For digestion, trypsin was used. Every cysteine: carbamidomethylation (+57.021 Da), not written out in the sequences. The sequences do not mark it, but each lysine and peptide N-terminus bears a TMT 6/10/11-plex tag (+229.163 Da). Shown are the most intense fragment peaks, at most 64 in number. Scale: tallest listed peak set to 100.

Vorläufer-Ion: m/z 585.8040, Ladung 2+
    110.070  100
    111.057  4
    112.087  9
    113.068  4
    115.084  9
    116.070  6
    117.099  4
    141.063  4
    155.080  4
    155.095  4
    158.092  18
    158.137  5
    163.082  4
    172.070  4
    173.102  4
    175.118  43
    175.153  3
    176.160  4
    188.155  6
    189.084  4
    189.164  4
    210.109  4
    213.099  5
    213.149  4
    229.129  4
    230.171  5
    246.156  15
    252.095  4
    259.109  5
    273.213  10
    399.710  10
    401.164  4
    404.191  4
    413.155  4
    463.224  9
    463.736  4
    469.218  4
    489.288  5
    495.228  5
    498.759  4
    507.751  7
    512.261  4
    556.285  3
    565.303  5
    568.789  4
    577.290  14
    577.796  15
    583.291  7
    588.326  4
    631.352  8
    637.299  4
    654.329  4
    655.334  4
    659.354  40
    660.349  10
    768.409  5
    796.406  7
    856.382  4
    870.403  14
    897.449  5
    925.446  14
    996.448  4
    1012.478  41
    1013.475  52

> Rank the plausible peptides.
ASEAAHEAR (firm)

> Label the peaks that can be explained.
H immonium = 110.070, R-NH3 immonium = 112.087, y1-NH3 = 158.092, y1 = 175.118, y2-NH3 = 229.129, whole tag = 230.171, y2 = 246.156, a1 = 273.213, b7^2+ = 463.224, a3 = 489.288, y4-NH3 = 495.228, b8^2+ = 498.759, y4 = 512.261, parent-NH3^2+ = 577.290, parent-NH3^2+ 13C = 577.796, y5 = 583.291, b4 = 588.326, y6-NH3 = 637.299, y6 = 654.329, b5 = 659.354, b6 = 796.406, y8 = 870.403, b7 = 925.446